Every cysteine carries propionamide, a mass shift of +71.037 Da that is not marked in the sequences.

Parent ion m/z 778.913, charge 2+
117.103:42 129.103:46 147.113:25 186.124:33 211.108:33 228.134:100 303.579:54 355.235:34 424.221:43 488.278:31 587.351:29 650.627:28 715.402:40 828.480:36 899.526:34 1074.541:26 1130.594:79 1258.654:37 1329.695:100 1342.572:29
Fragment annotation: y4 = 488.278, y5 = 587.351, y6 = 715.402, y7 = 828.480, y8 = 899.526, y10 = 1130.594, y11 = 1258.654, y12 = 1329.695, b2 = 228.134, b2-NH3 = 211.108
Assignment: VQAQGCALQVAELR [99%]
Chemical formula: C65H113N21O21S; Calculated monoisotopic mass: 1555.8141 Da; Share of listed intensity explained: 59%; Bond coverage: 8 of 13; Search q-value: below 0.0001; Residues whose order the peaks leave open: V1-Q2, G5-C6, A11-R14

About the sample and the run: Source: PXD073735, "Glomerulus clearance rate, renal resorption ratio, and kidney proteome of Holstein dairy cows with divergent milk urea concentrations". Sample source (organism): Bos taurus. Sample details: strain: German Holstein; material: kidney cortex and medulla; medium: total mixed ration, 15% crude protein. Protease for the digest: trypsin. MS used: Q Exactive HF.